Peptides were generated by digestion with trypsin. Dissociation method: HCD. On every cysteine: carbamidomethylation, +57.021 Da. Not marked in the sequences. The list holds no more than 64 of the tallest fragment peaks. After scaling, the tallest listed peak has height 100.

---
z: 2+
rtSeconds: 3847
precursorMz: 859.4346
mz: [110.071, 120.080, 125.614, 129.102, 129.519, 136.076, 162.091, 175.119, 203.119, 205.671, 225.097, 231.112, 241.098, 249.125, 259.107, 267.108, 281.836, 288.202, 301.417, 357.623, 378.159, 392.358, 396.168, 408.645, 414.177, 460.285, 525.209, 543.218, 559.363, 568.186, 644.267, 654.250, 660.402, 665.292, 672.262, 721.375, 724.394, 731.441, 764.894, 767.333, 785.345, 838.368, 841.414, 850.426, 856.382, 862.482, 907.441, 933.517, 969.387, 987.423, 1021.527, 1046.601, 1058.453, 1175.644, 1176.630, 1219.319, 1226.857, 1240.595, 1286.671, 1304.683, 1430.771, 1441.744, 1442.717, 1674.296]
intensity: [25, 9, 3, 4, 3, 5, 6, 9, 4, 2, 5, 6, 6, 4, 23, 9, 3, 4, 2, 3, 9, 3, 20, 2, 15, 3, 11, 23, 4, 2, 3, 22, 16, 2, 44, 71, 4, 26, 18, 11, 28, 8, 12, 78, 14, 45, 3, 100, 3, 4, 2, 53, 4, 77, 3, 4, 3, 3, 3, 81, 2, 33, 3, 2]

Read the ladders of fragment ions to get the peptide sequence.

The precursor's neutral mass is 1716.855 Da, given m/z 859.4346 and charge 2+.

y series from the C-terminal end, starting value H2O + H+ (19.018):
y1 175.119: +156.101 = R
y2 288.202: +113.083 = L/I
y4 460.285: +172.083 = tentatively A + T, order unknown
y6 660.402: +200.117 = tentatively L/I + S, or T + V, order unknown
y7 731.441: +71.039 = A
y8 862.482: +131.041 = M
y9 933.517: +71.035 = A
y10 1046.601: +113.084 = L/I
y11 1175.644: +129.043 = E
y12 1304.683: +129.039 = E
y13 1441.744: +137.061 = H
Intact peptide (MH+) less the final y ion: 276.12 = tentatively E + F, order unknown

Take a proton (1.007) as the start and read the b series from the N-terminus:
b ion 414.177: +413.170 = a gap, not read here
b ion 543.218: +129.041 = E
b ion 672.262: +129.044 = E
b ion 785.345: +113.083 = L/I
b ion 856.382: +71.037 = A
b ion 987.423: +131.041 = M
b ion 1058.453: +71.030 = A

From these steps alone: [276.12 Da]HEELAMA[200.117 Da][172.083 Da]LR. Any L could be I.

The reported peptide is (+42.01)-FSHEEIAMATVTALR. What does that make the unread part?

276.12 = (+42.01)-FS (calculated 276.111)
200.117 = TV (calculated 200.116)
172.083 = TA (calculated 172.085)
The peptide's calculated mass is 1716.851 Da.

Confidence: firm, 99%
Annotation:
imm H	110.071
imm F	120.080
a1	162.091
y1	175.119
int SH	225.097
a2	249.125
b2-H2O	259.107
int HE	267.108
y2	288.202
b3-H2O	396.168
b3	414.177
y4	460.285
b4-H2O	525.209
b4	543.218
a5	644.267
b5-H2O	654.250
y6	660.402
b5	672.262
y13²⁺	721.375
y7	731.441
y14²⁺	764.894
b6-H2O	767.333
b6	785.345
b7-H2O	838.368
precursor-H2O²⁺	850.426
b7	856.382
y8	862.482
y9	933.517
b8	987.423
y10	1046.601
b9	1058.453
y11	1175.644
y12-H2O	1286.671
y12	1304.683
y13	1441.744